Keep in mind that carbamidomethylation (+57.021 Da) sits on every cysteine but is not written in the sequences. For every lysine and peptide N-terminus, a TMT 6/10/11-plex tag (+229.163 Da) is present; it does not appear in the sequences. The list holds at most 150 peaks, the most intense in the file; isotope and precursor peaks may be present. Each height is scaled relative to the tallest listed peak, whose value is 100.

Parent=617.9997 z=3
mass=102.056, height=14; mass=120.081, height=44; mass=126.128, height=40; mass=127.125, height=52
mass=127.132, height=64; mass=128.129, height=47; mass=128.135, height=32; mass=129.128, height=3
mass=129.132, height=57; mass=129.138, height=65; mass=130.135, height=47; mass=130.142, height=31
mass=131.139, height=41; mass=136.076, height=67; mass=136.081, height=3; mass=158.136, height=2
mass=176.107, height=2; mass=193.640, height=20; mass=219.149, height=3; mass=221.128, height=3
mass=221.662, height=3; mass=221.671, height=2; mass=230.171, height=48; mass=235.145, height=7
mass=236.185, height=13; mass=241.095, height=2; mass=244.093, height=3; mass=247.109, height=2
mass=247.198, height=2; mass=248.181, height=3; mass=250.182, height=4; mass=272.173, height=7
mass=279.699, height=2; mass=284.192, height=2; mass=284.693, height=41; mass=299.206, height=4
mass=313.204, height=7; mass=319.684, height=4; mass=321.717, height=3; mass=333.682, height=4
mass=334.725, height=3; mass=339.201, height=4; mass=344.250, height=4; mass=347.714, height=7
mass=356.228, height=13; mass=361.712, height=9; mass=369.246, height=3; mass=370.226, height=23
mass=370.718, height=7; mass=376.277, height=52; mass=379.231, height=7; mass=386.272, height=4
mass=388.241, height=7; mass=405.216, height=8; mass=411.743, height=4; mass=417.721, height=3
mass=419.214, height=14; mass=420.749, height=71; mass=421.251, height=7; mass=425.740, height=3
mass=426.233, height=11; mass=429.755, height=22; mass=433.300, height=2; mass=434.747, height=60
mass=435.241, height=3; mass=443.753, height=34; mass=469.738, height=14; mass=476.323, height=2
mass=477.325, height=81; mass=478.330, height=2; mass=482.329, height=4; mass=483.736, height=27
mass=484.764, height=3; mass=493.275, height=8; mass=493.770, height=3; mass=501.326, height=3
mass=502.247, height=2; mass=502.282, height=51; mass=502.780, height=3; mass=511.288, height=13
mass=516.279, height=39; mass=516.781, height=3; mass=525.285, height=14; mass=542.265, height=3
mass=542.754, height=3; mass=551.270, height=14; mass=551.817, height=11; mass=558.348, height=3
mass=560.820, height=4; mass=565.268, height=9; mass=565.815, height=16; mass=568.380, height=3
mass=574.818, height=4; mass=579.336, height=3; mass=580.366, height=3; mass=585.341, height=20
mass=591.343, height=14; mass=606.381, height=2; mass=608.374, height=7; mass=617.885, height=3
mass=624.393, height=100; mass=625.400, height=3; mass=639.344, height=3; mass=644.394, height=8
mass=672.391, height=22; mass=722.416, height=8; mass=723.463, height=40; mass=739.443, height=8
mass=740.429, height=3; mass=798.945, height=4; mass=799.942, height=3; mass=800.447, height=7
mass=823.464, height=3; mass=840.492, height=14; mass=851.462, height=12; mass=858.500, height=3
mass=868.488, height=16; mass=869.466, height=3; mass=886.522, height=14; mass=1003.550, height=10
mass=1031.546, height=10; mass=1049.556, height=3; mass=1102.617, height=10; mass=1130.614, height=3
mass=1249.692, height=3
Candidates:
1. RLS(ph)GNEYVFTK | 99%
Modifications: phosphorylation on S3
Molecular formula: C75[13C]8H133N18[15N]2O25P
Theoretical neutral mass: 1850.9697 Da
Precursor error: +4.1 ppm
Matched intensity: 68%
Bond coverage: 9 of 10
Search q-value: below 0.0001
Source protein: High affinity cAMP-specific and IBMX-insensitive 3',5'-cyclic phosphodiesterase 8B (Pde8b, E9Q4S1)
Residues: 495-505
Taxon: Mus musculus
Residues the ladder does not order: G4-N5
Matched peaks: y1 at 376.277, y2 at 477.325, y3 at 624.393, y4 at 723.463, y5 at 886.522, b1 at 386.272, b1^2 at 193.640, b2^2 at 250.182, b3^2 at 333.682, b5^2 at 419.214, b6^2 at 483.736, b7^2 at 565.268, y3-18 at 606.381, b2-17 at 482.329, b3-98 at 568.380, b3-98^2 at 284.693, b4-98^2 at 313.204, b5-98 at 739.443, b5-98^2 at 370.226, b6-98 at 868.488, b6-98^2 at 434.747, b7-98 at 1031.546, b7-98^2 at 516.279, b8-98 at 1130.614, b8-98^2 at 565.815, b9-98^2 at 639.344, precursor-98^3 at 585.341, internal-NE at 244.093, imm E at 102.056, imm F at 120.081, imm Y at 136.076, intact tag at 230.171, tag reporter at 126.128, tag reporter at 127.125, tag reporter at 127.132, tag reporter at 128.129, tag reporter at 128.135, tag reporter at 129.128, tag reporter at 129.132, tag reporter at 129.138, tag reporter at 130.135, tag reporter at 130.142, tag reporter at 131.139, y2 13C at 478.330, b7-98^2 13C at 516.781, y3 13C at 625.400

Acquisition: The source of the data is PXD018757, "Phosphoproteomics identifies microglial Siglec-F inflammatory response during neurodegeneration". The sample originates from Mus musculus. Sample details: method: TMT labelled, phosphopeptide enrichment, LC-MS/MS. Enzyme: trypsin. Fragment ions were generated by HCD.